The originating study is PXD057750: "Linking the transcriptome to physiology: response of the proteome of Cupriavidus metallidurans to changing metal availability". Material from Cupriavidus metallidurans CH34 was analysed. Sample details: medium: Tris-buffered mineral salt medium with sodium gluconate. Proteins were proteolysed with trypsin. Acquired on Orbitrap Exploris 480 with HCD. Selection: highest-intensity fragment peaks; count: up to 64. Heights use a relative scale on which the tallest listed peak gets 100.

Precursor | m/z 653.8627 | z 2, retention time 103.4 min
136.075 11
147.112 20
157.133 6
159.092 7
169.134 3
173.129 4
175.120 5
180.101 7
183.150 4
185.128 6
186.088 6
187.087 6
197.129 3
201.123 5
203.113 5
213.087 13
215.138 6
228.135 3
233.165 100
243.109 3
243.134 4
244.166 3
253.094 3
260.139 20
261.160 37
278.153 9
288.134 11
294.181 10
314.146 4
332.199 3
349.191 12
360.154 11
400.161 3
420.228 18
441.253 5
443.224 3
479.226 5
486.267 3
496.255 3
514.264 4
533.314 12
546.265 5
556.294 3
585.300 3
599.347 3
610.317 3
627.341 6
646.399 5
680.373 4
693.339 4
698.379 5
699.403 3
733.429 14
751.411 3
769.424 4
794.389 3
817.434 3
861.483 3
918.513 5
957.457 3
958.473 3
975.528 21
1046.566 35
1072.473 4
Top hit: FLAGGQSLLAAMK
Reliability: 99%
Modifications: none | Formula: C59H99N15O16S | Mass error: -0.5 ppm | Intensity explained: 60% | Bonds covered: 11 of 12 | From protein: Carbon-monoxide dehydrogenase (Acceptor) (coxM, Q1LRH7) | Residues: 27-39
Peak annotations: 147.112 is y1; 157.133 is int. LA-28; 173.129 is int. SL-28; 185.128 is int. LA; 186.088 is int. GQ; 201.123 is int. SL; 233.165 is a2; 243.109 is int. GGQ; 261.160 is b2; 278.153 is y2; 314.146 is int. AGGQ; 332.199 is b3; 349.191 is y3; 420.228 is y4; 533.314 is y5; 556.294 is b6-18; 646.399 is y6; 733.429 is y7; 861.483 is y8; 918.513 is y9; 975.528 is y10; 1046.566 is y11